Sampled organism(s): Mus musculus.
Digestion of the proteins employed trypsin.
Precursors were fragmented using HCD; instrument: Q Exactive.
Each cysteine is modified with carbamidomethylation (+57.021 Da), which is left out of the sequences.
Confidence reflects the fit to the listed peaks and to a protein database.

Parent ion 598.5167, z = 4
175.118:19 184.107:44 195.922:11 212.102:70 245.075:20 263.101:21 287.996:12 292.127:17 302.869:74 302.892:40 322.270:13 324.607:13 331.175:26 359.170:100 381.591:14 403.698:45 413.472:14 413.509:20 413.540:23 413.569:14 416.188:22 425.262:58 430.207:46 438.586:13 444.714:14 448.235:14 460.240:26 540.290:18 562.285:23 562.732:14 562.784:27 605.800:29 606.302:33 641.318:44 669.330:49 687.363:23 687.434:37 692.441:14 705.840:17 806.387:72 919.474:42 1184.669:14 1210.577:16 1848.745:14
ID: [+26.0157]-NAFACFDEEASGFIHEDHLR (high)
Modified residues: an acetaldehyde adduct on the N-terminus
Calculated mass: 2390.0386 Da
Mass error: -0.4 ppm
Intensity explained: 66%
Backbone bonds with an ion: 13 of 19
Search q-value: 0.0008
Identified fragments: 175.12 y1 | 184.11 a2 | 212.10 b2 | 245.08 int DE | 263.10 int FD | 292.13 int SGF | 331.18 a3 | 359.17 b3 | 403.70 y6 2+ | 425.26 y3 | 430.21 b4 | 460.24 y7 2+ | 540.29 y4 | 562.29 y9 2+ | 562.78 y9 2+ isotope | 605.80 y10 2+ | 606.30 y10 2+ isotope | 641.32 y11 2+ | 669.33 y5 | 705.84 y12 2+ | 806.39 y6 | 919.47 y7